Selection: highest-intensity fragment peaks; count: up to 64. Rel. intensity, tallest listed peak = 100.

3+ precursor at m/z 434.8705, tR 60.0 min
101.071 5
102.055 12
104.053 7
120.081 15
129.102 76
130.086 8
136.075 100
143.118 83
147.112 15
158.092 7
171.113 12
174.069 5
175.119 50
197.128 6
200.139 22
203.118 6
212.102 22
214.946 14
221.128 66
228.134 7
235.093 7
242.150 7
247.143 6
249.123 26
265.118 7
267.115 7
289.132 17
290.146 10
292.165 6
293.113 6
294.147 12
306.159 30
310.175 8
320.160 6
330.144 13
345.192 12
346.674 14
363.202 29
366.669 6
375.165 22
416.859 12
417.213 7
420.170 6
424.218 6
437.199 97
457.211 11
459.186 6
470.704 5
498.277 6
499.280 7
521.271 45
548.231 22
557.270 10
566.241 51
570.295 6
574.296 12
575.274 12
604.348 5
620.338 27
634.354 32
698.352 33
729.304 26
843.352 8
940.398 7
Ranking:
1. AKYPNYEMMR: near certain, 98%
Mods: none
Chemical formula: C57H87N15O16S2
Monoisotopic mass: 1301.5897 Da
Matched intensity: 48%
Cleavages seen: 8 of 9
Measured neutral mass: 1301.590 Da
Fragment assignments: immonium E = 102.055, immonium M = 104.053, immonium Y = 136.075, y1-NH3 = 158.092, y1 = 175.119, b2 = 200.139, internal PN = 212.102, internal YE-CO = 265.118, y2-NH3 = 289.132, internal KY = 292.165, internal YE = 293.113, y2 = 306.159, b3-H2O = 345.192, b3 = 363.202, internal YPN = 375.165, y3-NH3 = 420.170, y3 = 437.199, y7(2+) = 470.704, y4-H2O = 548.231, b5-NH3 = 557.270, y4 = 566.241, b5 = 574.296, y5 = 729.304, y6 = 843.352, y7 = 940.398

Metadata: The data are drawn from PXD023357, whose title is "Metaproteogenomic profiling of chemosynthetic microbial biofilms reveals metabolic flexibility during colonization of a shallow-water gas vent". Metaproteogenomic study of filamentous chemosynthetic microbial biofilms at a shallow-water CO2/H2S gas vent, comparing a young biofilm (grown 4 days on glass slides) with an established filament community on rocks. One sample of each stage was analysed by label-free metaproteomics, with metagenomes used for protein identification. Recorded for this sample: organism: microbial mat metagenome (Epsilon- and Gammaproteobacteria); material: filamentous microbial biofilm; setting: shallow-water marine gas vent, about 3 m depth; extract: total protein, Laemmli buffer and urea, in-gel trypsin digest; method: label-free nanoLC-MS/MS, C18, Q Exactive HF, data-dependent acquisition. The proteins had been digested by trypsin.